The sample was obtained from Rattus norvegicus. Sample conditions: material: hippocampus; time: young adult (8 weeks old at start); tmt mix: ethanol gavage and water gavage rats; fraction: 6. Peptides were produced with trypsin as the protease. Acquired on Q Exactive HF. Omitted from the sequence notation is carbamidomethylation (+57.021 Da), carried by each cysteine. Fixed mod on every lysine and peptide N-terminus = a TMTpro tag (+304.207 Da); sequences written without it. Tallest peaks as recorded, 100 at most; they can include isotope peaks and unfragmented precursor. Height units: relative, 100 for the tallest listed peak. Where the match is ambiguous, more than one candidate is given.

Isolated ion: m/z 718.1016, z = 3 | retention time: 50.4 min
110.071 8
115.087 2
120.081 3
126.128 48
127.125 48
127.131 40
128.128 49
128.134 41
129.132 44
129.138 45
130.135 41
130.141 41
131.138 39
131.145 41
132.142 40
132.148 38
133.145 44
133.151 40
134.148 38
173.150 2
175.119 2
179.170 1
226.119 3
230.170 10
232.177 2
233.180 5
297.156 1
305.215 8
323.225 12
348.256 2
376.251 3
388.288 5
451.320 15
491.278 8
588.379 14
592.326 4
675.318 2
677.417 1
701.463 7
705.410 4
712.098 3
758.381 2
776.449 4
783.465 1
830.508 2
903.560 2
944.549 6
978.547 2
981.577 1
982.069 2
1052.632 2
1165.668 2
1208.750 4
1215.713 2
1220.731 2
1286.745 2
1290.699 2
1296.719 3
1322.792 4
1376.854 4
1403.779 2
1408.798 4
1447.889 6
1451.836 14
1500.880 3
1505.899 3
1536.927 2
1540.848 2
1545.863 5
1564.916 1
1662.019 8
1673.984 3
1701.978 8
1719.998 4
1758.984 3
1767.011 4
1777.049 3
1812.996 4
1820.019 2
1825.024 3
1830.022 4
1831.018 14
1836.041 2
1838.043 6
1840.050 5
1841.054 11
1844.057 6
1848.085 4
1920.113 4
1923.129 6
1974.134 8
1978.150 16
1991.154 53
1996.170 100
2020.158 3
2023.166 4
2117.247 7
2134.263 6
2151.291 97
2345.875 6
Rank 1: ADTIAKNELHK
Probability correct: 0.99
Mods: only the fixed ones; Explained intensity: 63%; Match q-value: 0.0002; From protein: Septin-11 (Septin11, B3GNI6); Order taken from the database: none
Fragment annotation: imm(H) = 110.071 | reporter = 126.128 | reporter = 127.125 | reporter = 127.131 | reporter = 128.128 | reporter = 128.134 | reporter = 129.132 | reporter = 129.138 | reporter = 130.135 | reporter = 130.141 | reporter = 131.138 | reporter = 131.145 | reporter = 132.142 | reporter = 132.148 | reporter = 133.145 | reporter = 133.151 | reporter = 134.148 | cleaved tag = 305.215 | a1 = 348.256 | b1 = 376.251 | y1 = 451.320 | b2 = 491.278 | y2 = 588.379 | b3 = 592.326 | a4 = 677.417 | y3 = 701.463 | b4 = 705.410 | precursor-H2O 3+ = 712.098 | b5 = 776.449 | y4 = 830.508 | y5 = 944.549 | b6 = 1208.750 | b7 = 1322.792 | y6 = 1376.854 | y7 = 1447.889 | b8 = 1451.836 | a9 = 1536.927 | b9 = 1564.916 | y9 = 1662.019 | a10 = 1673.984 | b10 = 1701.978 | y10 = 1777.049